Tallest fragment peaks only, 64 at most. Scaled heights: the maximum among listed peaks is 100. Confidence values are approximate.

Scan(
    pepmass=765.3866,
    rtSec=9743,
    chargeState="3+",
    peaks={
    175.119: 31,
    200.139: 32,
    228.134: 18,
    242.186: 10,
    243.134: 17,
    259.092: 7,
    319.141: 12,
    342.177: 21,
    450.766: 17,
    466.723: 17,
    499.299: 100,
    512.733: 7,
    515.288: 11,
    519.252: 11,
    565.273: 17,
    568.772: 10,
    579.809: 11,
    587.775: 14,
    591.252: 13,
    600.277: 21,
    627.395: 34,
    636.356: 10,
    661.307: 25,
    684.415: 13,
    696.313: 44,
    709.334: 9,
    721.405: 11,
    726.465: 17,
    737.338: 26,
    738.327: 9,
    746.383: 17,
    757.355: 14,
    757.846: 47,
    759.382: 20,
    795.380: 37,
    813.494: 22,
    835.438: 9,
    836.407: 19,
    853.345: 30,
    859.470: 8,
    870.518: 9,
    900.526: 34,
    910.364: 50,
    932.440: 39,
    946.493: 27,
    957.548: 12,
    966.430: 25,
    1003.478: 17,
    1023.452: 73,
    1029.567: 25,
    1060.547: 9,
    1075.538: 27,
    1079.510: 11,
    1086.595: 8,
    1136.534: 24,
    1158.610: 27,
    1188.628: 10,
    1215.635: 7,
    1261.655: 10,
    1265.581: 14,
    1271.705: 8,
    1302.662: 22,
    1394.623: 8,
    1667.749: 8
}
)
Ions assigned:
175.119 y(1)+
499.299 y(4)+
627.395 y(5)+
726.465 y(6)+
813.494 y(7)+
900.526 y(8)+
450.766 y(8)++
1029.567 y(9)+
515.288 y(9)++
1158.610 y(10)+
579.809 y(10)++
1271.705 y(11)+
636.356 y(11)++
721.405 y(13)++
591.252 b(4)+
738.327 b(5)+
853.345 b(6)+
910.364 b(7)+
1023.452 b(8)+
1136.534 b(9)+
568.772 b(9)++
1265.581 b(10)+
1394.623 b(11)+
1667.749 b(14)+
759.382 parent-H2O+++
200.139 int VQ-CO
228.134 int VQ
243.134 int LE
259.092 int EE
Best match: [Carbamidomethyl]-RFDDFDGLLEESSVKPVQR (25%) or RFDD[Carbamidomethyl]FDGLLEESSVKPVQR (25%) or RFD[Carbamidomethyl]DFDGLLEESSVKPVQR (20%) or another sequence or form (30%)

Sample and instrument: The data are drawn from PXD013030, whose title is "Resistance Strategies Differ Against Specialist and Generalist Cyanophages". Conditions of this sample: organism: Synechococcus; treatment: cyanophage infection. Proteins were cut into peptides with trypsin. Recorded with HCD fragmentation (instrument: Q Exactive).